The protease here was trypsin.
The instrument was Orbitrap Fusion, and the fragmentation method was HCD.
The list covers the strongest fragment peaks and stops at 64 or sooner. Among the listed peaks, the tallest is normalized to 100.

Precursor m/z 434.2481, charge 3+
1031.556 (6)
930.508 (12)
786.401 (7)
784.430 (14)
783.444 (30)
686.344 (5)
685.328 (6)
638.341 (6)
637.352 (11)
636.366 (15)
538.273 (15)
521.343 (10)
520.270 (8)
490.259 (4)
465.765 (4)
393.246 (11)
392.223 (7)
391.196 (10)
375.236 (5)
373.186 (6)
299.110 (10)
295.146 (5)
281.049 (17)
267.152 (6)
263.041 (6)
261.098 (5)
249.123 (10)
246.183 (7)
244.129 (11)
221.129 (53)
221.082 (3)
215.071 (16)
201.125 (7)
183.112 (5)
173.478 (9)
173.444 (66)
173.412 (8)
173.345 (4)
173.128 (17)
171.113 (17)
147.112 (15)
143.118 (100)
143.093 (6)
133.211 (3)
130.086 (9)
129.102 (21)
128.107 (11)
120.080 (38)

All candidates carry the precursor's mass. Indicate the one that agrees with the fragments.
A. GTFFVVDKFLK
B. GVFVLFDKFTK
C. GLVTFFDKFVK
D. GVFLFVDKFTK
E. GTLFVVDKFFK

Answer C: GLVTFFDKFVK.

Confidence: confident
Labelled peaks:
120.080,Imm-F
129.102,y1-H2O
130.086,y1-NH3
143.118,a2
147.112,y1
171.113,b2
173.128,int VT-CO
183.112,int VT-H2O
201.125,int VT
221.129,int TF-CO
244.129,int DK
246.183,y2
249.123,int TF
295.146,int FF
375.236,y3-H2O
391.196,int FDK
392.223,y6^2
393.246,y3
465.765,y7^2
521.343,y4
636.366,y5
783.444,y6
930.508,y7
1031.556,y8